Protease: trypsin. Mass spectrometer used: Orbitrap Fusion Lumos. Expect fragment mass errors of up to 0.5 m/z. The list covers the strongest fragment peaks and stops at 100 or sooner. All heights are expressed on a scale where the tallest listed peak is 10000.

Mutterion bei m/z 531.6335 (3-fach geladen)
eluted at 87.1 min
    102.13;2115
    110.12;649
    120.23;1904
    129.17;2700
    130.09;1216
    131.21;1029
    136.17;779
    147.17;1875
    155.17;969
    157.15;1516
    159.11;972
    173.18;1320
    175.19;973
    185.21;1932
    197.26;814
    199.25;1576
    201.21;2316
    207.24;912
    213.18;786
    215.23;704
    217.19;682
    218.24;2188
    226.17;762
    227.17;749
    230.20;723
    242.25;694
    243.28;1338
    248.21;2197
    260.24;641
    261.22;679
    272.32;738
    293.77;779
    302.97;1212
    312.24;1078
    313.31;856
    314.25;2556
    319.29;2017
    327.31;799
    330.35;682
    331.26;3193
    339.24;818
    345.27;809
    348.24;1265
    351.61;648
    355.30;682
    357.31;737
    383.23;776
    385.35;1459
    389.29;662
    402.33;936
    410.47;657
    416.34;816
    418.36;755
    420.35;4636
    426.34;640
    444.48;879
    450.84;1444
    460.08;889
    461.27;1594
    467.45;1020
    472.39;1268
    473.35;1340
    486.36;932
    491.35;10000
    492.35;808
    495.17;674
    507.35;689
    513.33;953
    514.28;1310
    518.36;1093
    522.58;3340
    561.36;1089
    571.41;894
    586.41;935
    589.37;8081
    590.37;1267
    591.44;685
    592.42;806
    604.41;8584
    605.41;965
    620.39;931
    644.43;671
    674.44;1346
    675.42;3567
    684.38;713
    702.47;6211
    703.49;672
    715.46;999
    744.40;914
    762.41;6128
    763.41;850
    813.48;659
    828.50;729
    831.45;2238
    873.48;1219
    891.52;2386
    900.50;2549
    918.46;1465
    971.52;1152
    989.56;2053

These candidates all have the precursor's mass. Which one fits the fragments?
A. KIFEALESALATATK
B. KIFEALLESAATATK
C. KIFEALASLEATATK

A, KIFEALESALATATK. b and y ions with a match: 22 for A, 13 for B and 14 for C.

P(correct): 0.99
Peak identities:
ion	m/z
imm F	120.23
y1-H2O+	129.17
y1+	147.17
y2-H2O+	230.20
b2+	242.25
y2+	248.21
y3+	319.29
b3+	389.29
b7++	416.34
y4+	420.35
b8++	460.08
y5-H2O+	473.35
y5+	491.35
y5+ 13C	492.35
b4+	518.36
a5+	561.36
b5-H2O+	571.41
y6-H2O+	586.41
b5+	589.37
b5+ 13C	590.37
y6+	604.41
y6+ 13C	605.41
a6+	674.44
y7+	675.42
b6-H2O+	684.38
b6+	702.47
b6+ 13C	703.49
y8+	762.41
y8+ 13C	763.41
b7-H2O+	813.48
b7+	831.45
y9+	891.52
b8-H2O+	900.50
b8+	918.46
b9-H2O+	971.52
b9+	989.56